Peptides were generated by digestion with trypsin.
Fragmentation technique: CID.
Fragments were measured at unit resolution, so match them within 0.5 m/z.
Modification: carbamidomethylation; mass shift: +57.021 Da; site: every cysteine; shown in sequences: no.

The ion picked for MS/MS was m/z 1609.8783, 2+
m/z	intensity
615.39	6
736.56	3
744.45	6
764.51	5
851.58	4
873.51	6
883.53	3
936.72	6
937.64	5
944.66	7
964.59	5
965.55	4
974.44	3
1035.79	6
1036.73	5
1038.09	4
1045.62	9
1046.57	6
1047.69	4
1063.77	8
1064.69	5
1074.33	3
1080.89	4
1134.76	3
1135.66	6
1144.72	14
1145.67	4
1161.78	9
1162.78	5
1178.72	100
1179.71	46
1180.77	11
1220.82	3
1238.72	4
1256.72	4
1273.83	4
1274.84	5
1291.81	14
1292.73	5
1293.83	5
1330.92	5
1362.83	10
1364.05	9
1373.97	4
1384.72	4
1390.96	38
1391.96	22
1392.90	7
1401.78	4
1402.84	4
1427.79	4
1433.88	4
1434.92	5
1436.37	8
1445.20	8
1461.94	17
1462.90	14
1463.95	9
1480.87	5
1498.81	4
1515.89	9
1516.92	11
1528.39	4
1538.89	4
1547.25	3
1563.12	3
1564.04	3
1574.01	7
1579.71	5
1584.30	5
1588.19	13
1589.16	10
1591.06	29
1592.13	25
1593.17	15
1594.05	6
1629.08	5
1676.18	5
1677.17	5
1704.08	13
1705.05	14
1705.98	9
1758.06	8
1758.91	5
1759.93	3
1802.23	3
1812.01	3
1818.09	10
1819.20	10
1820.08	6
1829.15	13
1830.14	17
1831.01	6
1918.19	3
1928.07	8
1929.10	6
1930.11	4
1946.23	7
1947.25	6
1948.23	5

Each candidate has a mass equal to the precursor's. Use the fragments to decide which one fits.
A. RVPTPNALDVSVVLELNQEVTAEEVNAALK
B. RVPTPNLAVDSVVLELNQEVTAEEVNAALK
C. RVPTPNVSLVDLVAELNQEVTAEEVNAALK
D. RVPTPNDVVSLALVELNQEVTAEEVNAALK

Result: C, RVPTPNVSLVDLVAELNQEVTAEEVNAALK. b and y ion matches: 22 for A, 22 for B, 28 for C and 21 for D.

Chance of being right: 0.90
Annotation:
615.39: y6
736.56: a7
744.45: y7
764.51: b7
851.58: b8
873.51: y8
936.72: a9
944.66: y9
1035.79: a10
1045.62: y10
1046.57: y10 M+1
1063.77: b10
1064.69: b10 M+1
1144.72: y11
1145.67: y11 M+1
1161.78: b11-NH3
1162.78: b11-NH3 M+1
1178.72: b11
1179.71: b11 M+1
1256.72: y12-NH3
1274.84: b12-NH3
1291.81: b12
1292.73: b12 M+1
1362.83: a13
1373.97: b13-NH3
1384.72: y13-NH3
1390.96: b13
1391.96: b13 M+1
1401.78: y13
1402.84: y13 M+1
1461.94: b14
1462.90: b14 M+1
1498.81: y14-NH3
1515.89: y14
1574.01: b15-NH3
1591.06: b15
1592.13: b15 M+1
1629.08: y15
1704.08: b16
1705.05: b16 M+1
1758.06: y16
1758.91: y16 M+1
1812.01: y17-NH3
1818.09: b17
1819.20: b17 M+1
1829.15: y17
1830.14: y17 M+1
1918.19: a18
1928.07: y18
1946.23: b18
1947.25: b18 M+1